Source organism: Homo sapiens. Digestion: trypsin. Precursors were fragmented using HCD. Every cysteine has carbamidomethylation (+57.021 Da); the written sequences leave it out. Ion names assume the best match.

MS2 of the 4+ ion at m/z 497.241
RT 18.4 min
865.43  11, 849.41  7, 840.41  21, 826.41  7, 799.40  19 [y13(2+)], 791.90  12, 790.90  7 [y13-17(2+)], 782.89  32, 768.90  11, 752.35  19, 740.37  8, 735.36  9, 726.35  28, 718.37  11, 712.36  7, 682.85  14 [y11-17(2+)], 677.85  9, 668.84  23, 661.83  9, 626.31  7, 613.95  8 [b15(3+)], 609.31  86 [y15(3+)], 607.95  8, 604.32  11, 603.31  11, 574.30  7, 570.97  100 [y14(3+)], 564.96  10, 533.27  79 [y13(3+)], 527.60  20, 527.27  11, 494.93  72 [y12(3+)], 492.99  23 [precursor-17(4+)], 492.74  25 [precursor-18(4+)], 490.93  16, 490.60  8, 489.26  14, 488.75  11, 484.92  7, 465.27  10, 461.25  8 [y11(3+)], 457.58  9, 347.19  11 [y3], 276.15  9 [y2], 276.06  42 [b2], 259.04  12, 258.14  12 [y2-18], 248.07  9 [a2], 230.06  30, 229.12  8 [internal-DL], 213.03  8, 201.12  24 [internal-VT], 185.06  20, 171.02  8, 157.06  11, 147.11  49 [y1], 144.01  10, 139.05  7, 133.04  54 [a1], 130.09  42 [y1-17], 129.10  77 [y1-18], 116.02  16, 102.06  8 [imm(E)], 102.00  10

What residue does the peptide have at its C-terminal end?
Lysine (K).

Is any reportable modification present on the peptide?
No, none to report.

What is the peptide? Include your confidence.
* CDLDTQRQVTRHEAEK: 99%

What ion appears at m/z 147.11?
The ion y1 gives the peak at m/z 147.11; it corresponds to the last residue (K), charge 1+.